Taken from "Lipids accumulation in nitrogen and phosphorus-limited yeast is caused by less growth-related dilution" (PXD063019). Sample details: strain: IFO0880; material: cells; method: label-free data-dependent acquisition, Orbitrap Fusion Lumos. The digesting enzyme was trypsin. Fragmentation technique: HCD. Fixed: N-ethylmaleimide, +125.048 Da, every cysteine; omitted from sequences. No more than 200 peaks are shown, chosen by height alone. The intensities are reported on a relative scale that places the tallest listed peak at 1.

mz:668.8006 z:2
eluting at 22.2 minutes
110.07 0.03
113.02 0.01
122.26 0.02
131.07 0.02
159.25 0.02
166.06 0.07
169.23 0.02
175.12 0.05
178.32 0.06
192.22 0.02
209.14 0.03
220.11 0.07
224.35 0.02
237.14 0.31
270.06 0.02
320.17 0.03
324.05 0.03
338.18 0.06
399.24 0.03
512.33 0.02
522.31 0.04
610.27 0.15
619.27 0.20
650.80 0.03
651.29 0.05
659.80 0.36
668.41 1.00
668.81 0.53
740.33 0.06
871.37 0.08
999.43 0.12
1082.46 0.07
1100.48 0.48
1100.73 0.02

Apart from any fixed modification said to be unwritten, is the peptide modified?
No, none.

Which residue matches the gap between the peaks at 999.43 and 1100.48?
The residue matching the gap of 101.05 is threonine (T), residue mass 101.05.

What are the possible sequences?
VHTQMSEYADR
Match probability: 0.99

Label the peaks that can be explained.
{"175.12": "y1+", "740.33": "y6+", "871.37": "y7+", "999.43": "y8+", "1100.48": "y9+", "619.27": "y10++", "237.14": "b2+", "338.18": "b3+", "1082.46": "y9-H2O+", "610.27": "y10-H2O++", "320.17": "b3-H2O+", "209.14": "a2+", "659.80": "prec-H2O++", "668.81": "prec++", "110.07": "imm. H"}

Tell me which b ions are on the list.
b2 and b3.

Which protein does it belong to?
Glutamate decarboxylase (AAT19DRAFT_9435, A0A2T0A260, Rhodotorula toruloides), residues 95 to 105 (other genes whose proteins hold it: 1).